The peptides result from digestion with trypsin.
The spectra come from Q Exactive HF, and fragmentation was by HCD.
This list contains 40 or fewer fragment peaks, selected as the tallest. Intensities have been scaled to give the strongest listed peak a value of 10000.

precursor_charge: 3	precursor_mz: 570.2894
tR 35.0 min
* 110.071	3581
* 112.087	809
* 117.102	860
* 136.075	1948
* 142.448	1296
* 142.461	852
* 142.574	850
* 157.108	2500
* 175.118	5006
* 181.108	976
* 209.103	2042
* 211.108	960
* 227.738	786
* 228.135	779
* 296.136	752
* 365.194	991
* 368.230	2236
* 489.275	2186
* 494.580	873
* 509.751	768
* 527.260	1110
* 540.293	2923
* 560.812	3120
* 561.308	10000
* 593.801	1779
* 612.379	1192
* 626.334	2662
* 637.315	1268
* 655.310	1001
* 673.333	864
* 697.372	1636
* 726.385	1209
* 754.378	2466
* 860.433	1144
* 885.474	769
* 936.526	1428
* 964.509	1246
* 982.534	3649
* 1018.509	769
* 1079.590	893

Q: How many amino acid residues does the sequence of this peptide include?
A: Peptide length = 16 residues.

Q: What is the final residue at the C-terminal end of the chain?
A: It is arginine (R).

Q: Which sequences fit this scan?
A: VQHASPAGTYAHTVNR
Estimated confidence: very strong
Alternative assignments: none

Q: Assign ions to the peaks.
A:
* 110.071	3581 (H immonium)
* 112.087	809 (R-NH3 immonium)
* 117.102	860 (none)
* 136.075	1948 (Y immonium)
* 142.448	1296 (none)
* 142.461	852 (none)
* 142.574	850 (none)
* 157.108	2500 (y1-H2O)
* 175.118	5006 (y1)
* 181.108	976 (none)
* 209.103	2042 (none)
* 211.108	960 (b2-NH3)
* 227.738	786 (none)
* 228.135	779 (b2)
* 296.136	752 (HAS internal)
* 365.194	991 (b3)
* 368.230	2236 (none)
* 489.275	2186 (y4)
* 494.580	873 (y14+++)
* 509.751	768 (y9++)
* 527.260	1110 (none)
* 540.293	2923 (none)
* 560.812	3120 (none)
* 561.308	10000 (none)
* 593.801	1779 (y11++)
* 612.379	1192 (none)
* 626.334	2662 (y5)
* 637.315	1268 (y12++)
* 655.310	1001 (none)
* 673.333	864 (b7-H2O)
* 697.372	1636 (y6)
* 726.385	1209 (none)
* 754.378	2466 (none)
* 860.433	1144 (y7)
* 885.474	769 (none)
* 936.526	1428 (none)
* 964.509	1246 (none)
* 982.534	3649 (none)
* 1018.509	769 (y9)
* 1079.590	893 (none)